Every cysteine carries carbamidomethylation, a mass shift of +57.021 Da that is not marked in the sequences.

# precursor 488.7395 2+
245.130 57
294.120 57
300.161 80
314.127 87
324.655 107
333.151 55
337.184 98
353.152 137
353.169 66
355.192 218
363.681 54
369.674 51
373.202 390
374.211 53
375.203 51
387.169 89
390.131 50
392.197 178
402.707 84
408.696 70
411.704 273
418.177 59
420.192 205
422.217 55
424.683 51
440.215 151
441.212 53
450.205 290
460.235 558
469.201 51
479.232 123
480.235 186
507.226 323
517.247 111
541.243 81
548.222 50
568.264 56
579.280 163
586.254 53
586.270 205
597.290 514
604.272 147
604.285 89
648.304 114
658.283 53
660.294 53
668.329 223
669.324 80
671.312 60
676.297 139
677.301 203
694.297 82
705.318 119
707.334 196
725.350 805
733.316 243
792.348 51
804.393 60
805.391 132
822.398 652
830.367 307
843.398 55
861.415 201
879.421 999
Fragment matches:
373.202  y3
460.235  y4
597.290  y5
668.329  y6
725.350  y7
822.398  y8
411.704  y8^2+
879.421  y9
440.215  y9^2+
517.247  b6
604.272  b7
830.367  b9
355.192  y3-H2O
579.280  y5-H2O
707.334  y7-H2O
804.393  y8-H2O
861.415  y9-H2O
586.270  b7-H2O
353.152  int GAHS
450.205  int PGAHS
Plausible peptides:
1. PGPGAHSPEK (prob. 0.99)
Modifications: none
Molecular formula: C42H65N13O14
Calculated mass: 975.4774 Da
Backbone bonds with an ion: 8 of 9
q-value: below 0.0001
Precursor neutral mass: 975.464 Da
Residues the ladder does not order: P8-E9

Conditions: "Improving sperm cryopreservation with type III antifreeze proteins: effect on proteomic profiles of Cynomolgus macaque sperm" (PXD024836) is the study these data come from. The enzyme used for digestion was trypsin. The measurements were made on timsTOF Pro.